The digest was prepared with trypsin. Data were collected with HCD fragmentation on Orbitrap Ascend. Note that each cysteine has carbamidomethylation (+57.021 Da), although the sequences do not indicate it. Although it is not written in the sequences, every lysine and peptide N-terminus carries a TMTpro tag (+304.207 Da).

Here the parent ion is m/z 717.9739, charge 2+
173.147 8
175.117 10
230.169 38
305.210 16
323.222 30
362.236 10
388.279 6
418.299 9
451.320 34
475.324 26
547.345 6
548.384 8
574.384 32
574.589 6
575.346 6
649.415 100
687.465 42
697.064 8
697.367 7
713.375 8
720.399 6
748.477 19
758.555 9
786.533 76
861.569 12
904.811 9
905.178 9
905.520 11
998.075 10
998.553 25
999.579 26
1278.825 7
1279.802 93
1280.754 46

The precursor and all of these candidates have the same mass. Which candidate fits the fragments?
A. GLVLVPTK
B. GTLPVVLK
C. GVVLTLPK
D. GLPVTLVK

Option A: GLVLVPTK. Totals of matched b and y ions: 9 for A, 2 for B, 2 for C and 3 for D.

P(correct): 0.99
Labelled peaks: y1 451.320, y3 649.415, y4 748.477, y5 861.569, b1 362.236, b2 475.324, b3 574.384, b4 687.465, b5 786.533, cleaved tag 305.210